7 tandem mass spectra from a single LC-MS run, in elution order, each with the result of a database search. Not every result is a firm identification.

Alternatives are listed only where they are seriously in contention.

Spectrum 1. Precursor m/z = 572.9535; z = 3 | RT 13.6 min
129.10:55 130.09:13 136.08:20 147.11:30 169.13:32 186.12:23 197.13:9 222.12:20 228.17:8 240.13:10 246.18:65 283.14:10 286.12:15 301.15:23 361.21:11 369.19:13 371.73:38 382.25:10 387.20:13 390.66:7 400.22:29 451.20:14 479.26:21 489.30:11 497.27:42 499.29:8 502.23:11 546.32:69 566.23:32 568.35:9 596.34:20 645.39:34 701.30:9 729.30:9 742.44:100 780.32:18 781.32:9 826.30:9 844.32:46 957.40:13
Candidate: FDFDVFDSPVGKDVK via the M+2 peak [likely]; alternatively M[+15.9949]KFDFDSSPVGKDVK via the M+1 peak [long shot]
Ions assigned (first sequence): y1-18 (129.10) | y1-17 (130.09) | y1 (147.11) | y2-18 (228.17) | y2 (246.18) | internal GKD (301.15) | y3 (361.21) | y7^2 (371.73) | internal PVGK (382.25) | internal VGKD (400.22) | y4 (489.30) | internal PVGKD (497.27) | y5 (546.32) | internal PVGKDV (596.34) | y6 (645.39) | y7 (742.44)

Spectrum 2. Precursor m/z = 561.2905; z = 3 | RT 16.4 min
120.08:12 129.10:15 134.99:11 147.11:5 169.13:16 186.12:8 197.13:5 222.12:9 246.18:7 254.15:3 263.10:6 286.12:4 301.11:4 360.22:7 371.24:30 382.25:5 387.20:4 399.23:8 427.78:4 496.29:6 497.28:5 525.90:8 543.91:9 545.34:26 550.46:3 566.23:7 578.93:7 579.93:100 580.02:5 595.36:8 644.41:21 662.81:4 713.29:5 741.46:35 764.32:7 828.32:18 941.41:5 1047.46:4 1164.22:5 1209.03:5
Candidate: [+27.9949]-M[+15.9949]KFDFDVILPWVK [long shot]
Ions assigned: immonium F (120.08) | y1-18 (129.10) | y1 (147.11) | y2 (246.18) | b2-18 (286.12) | b3-64 (387.20) | y7^2 (427.78) | b4 (566.23) | b5 (713.29) | b6-64 (764.32) | b6 (828.32)

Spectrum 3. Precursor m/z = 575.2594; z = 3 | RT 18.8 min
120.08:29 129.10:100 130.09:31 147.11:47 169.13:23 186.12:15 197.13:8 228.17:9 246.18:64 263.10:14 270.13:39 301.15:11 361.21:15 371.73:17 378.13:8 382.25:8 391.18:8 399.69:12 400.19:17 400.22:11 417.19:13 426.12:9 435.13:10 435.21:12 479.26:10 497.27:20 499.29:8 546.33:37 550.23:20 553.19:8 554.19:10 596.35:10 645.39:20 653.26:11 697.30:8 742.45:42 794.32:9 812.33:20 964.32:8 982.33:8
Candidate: [+27.9949]-MKFDFDYFDSPVGK [toss-up]
Ions assigned: immonium F (120.08) | y1-18 (129.10) | y1-17 (130.09) | y1 (147.11) | y2-18 (186.12) | b2-18 (270.13) | internal DFD (378.13) | y4-18 (382.25) | b3-18 (417.19) | b3 (435.21) | b4 (550.23) | b5 (697.30) | b6-18 (794.32) | b6 (812.33)

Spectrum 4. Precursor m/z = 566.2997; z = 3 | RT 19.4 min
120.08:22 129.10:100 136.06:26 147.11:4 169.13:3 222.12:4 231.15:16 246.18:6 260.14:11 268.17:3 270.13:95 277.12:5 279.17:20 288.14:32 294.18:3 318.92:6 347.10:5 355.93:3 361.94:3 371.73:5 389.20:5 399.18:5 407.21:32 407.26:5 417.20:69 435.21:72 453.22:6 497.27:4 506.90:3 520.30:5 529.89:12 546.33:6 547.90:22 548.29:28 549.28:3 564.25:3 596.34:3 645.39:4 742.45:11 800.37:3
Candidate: MKFDFDGLPVGKDVK via the M+1 peak [near certain]
Ions assigned: immonium F (120.08) | y1-18 (129.10) | y1 (147.11) | y2 (246.18) | b2 (260.14) | y7^2 (371.73) | b3-18 (389.20) | b3 (407.21) | y5 (546.33) | y6 (645.39) | y7 (742.45)

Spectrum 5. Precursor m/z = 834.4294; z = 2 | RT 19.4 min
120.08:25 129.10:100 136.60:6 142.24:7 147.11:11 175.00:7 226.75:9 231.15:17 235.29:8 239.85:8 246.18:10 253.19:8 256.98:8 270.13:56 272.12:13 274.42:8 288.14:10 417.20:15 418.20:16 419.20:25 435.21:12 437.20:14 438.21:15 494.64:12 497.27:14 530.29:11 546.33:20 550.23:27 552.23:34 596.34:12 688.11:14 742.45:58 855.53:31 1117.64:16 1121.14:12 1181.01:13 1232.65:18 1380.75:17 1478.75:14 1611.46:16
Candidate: [+27.9949]-MKFDFDTILPWVK [long shot]
Ions assigned: immonium F (120.08) | y1-18 (129.10) | y1 (147.11) | y2 (246.18) | b2-18 (270.13) | b2 (288.14) | b3-18 (417.20) | b3 (435.21) | b4 (550.23)

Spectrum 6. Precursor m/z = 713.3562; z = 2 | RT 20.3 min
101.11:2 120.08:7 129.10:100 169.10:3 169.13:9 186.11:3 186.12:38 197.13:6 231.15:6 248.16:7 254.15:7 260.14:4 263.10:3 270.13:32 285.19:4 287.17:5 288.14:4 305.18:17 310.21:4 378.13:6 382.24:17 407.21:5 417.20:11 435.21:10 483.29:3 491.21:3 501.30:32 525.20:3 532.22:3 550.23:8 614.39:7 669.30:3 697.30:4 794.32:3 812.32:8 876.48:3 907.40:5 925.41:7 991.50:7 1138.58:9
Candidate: [+27.9949]-MKFDFDLTPVGK [long shot]
Ions assigned: immonium K (101.11) | immonium F (120.08) | y1-18 (129.10) | internal PV-28 (169.13) | y2-18 (186.12) | internal PV (197.13) | internal PVG (254.15) | a2 (260.14) | internal FD (263.10) | b2-18 (270.13) | y3-18 (285.19) | b2 (288.14) | internal DFD (378.13) | y4-18 (382.24) | a3 (407.21) | b3-18 (417.20) | b3 (435.21) | y5-18 (483.29) | internal DFDL (491.21) | y5 (501.30) | internal FDFD (525.20) | b4-18 (532.22) | b4 (550.23) | y6 (614.39) | a5 (669.30) | b5 (697.30) | b6-18 (794.32) | b6 (812.32) | y8 (876.48) | b7-18 (907.40) | b7 (925.41) | y9 (991.50) | y10 (1138.58)

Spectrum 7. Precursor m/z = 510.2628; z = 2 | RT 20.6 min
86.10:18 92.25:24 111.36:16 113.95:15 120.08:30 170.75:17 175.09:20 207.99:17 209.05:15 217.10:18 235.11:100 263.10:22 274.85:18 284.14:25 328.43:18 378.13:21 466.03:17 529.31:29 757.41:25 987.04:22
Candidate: DFDLPWVK [toss-up]
Ions assigned: immonium L/I (86.10) | immonium F (120.08) | a2 (235.11) | b2 (263.10) | internal PW (284.14) | b3 (378.13) | y4 (529.31)

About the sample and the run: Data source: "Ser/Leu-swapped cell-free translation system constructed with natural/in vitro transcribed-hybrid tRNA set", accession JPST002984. Sample details: organism: none (cell-free translation system, Escherichia coli components); material: cell-free translation products (peptides). Proteolytic enzyme: trypsin. Fragmentation was carried out by HCD, with Q Exactive as the instrument.